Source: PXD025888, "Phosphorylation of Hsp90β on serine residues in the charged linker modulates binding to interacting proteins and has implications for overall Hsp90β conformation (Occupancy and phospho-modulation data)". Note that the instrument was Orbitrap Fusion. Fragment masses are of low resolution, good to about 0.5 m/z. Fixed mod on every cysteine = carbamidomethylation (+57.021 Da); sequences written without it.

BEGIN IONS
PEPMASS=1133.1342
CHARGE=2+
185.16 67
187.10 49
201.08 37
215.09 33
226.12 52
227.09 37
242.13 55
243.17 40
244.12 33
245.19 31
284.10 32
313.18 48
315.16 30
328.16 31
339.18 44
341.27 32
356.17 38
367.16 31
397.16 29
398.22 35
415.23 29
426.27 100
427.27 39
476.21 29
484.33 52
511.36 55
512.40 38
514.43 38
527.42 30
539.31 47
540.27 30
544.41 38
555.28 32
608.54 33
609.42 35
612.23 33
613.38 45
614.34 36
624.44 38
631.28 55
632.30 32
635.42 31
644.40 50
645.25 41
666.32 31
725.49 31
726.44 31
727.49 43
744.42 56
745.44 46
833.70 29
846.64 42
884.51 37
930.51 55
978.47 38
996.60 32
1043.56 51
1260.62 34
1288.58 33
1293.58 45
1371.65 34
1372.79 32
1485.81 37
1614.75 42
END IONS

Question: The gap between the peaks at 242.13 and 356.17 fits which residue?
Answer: Gap: 114.04 | Match: asparagine (N) | Residue mass: 114.04

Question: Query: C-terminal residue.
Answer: Lysine, written K.

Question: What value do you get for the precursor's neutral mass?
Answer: In daltons, 2264.254, from (m/z − 1.00728) × 2.

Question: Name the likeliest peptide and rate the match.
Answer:
1) SPQLLLELDNVISVLFQNSK[Label:13C(6)15N(2)] (prob. 0.99)

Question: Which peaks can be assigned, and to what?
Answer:
185.16 b2
242.13 y2
313.18 b3
356.17 y3
426.27 b4
427.27 b4+i
484.33 y4
511.36 a5
539.31 b5
624.44 a6
631.28 y5
635.42 b6-17
744.42 y6
930.51 y8
1043.56 y9
1371.65 y12
1372.79 y12+i

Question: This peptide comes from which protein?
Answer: 52 kDa repressor of the inhibitor of the protein kinase (THAP12, O43422), residues 394 to 413.